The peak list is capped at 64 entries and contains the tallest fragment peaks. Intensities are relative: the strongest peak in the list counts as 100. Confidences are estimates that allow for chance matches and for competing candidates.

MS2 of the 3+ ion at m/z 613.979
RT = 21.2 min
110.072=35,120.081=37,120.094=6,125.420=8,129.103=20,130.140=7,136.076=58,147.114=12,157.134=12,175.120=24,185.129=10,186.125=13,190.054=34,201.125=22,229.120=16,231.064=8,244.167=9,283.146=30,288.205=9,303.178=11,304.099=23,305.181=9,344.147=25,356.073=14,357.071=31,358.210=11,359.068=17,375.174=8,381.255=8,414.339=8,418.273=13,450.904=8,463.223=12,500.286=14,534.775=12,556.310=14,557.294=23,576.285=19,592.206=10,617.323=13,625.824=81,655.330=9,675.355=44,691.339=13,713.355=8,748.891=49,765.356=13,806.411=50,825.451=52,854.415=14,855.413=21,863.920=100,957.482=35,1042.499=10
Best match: IDDFVHRPSNNLEQR - 0.99
Elemental formula: C78H122N26O26; Bonds covered: 9 of 14; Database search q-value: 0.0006; From protein: Sorting assembly machinery 37 kDa subunit (SAM37, P50110); Residues: 291-305; Organism: Saccharomyces cerevisiae; Precursor neutral mass: 1838.915 Da; Stretches of unproven order: P8-E13
Labelled peaks: 175.120 -> y(1); 303.178 -> y(2); 957.482 -> y(8); 557.294 -> y(9)^2+; 625.824 -> y(10)^2+; 675.355 -> y(11)^2+; 748.891 -> y(12)^2+; 806.411 -> y(13)^2+; 863.920 -> y(14)^2+; 576.285 -> y(14)^3+; 229.120 -> b(2); 344.147 -> b(3); 855.413 -> y(14)-NH3^2+; 201.125 -> a(2); 231.064 -> DD internal; 110.072 -> Imm-H; 120.081 -> Imm-F

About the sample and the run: This sample is of Saccharomyces cerevisiae origin. Experimental condition: material: mitochondria; genotype: wild type; method: Orbitrap Exploris 480, DDA positive mode. For digestion, trypsin was used. Frag. method: HCD.